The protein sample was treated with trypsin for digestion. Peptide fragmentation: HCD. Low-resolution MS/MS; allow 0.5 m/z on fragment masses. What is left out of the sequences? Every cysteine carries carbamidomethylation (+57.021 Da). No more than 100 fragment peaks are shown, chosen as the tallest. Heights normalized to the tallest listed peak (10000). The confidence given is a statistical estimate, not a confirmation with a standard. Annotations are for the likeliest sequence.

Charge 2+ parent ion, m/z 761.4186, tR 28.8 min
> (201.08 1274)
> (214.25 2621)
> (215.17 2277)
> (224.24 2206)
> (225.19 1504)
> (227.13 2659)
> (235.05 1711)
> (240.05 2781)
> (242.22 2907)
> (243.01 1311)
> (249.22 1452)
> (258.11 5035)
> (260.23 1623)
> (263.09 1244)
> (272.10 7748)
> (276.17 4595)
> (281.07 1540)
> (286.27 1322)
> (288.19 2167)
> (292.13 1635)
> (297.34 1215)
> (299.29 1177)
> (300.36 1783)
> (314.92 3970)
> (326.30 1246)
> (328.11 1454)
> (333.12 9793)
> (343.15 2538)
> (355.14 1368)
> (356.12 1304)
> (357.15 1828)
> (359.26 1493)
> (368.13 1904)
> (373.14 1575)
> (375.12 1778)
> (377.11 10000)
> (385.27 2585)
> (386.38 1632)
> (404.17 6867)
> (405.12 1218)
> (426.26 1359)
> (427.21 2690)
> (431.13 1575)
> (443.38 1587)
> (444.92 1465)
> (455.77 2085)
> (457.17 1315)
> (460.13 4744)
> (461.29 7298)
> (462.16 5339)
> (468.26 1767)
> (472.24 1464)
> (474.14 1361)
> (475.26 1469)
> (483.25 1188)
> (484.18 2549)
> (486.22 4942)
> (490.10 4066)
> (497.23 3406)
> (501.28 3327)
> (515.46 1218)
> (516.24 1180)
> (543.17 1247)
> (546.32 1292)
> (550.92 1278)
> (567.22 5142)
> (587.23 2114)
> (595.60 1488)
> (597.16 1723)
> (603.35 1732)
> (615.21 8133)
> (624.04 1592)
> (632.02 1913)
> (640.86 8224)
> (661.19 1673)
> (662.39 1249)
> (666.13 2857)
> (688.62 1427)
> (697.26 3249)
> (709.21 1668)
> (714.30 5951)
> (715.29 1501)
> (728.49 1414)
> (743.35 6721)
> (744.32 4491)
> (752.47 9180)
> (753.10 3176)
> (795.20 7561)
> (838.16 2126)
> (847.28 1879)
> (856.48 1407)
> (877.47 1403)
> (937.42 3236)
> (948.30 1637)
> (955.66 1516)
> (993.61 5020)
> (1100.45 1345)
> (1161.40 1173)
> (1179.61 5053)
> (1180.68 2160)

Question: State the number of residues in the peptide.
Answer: Length: 12 residues.

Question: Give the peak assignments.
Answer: y2 at 276.17; y3 at 333.12; y4 at 404.17; y5 at 567.22; y7 at 795.20; y8 at 993.61; y8++ at 497.23; y9 at 1179.61; y10++ at 640.86; y11++ at 697.26; b2 at 242.22; b3 at 343.15; b6 at 856.48; a2 at 214.25; a4 at 501.28; parent-H2O++ at 752.47; y4 13C at 405.12; y9 13C at 1180.68

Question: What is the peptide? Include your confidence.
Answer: KITWK(but)EVYAGEK
Chance of being right: 90%